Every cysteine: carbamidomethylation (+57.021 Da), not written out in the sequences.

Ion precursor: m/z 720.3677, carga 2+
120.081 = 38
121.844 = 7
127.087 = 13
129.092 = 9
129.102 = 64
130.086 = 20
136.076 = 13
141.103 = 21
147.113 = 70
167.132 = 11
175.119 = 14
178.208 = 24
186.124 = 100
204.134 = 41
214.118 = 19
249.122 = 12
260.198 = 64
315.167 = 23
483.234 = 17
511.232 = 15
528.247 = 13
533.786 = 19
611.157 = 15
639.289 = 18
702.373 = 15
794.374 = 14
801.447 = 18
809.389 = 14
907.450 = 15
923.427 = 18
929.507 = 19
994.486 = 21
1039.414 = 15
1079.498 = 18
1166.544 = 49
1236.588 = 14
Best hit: (pyro)-QVYHQVANALEGK
P(correct): 99%
Modified residues: cyclisation to pyroglutamate on the N-terminus
Molecular formula: C64H98N18O20
Calculated mass: 1438.7205 Da
Bonds covered: 9 of 12
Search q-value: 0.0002
From protein: Uncharacterized protein LOC113494984 (LOC113494984, A0A7E5VLZ2)
Protein positions: 132-144
Residues the ladder does not order: Q1-Y3, L10-E11
Assignments:
- y1-H2O, 129.10
- y1-NH3, 130.09
- immonium Y, 136.08
- y1, 147.11
- y2-H2O, 186.12
- y2, 204.13
- y3-H2O, 315.17
- a4, 483.23
- b4, 511.23
- y10(2+), 533.79
- b5, 639.29
- y7, 702.37
- y8, 801.45
- b7, 809.39
- b8, 923.43
- y9, 929.51
- b9, 994.49
- b11, 1236.59

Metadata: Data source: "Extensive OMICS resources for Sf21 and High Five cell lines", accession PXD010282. The study covers Spodoptera frugiperda and Trichoplusia ni. Sample details: strain: High Five; material: cells; extract: tryptic peptides, high pH reversed-phase prefractionated; method: MaxQuant Andromeda peak list, HCD FTMS. The proteins underwent trypsin digestion. Fragment m/z values are singly charged equivalents where a charge could be assigned, and as recorded otherwise.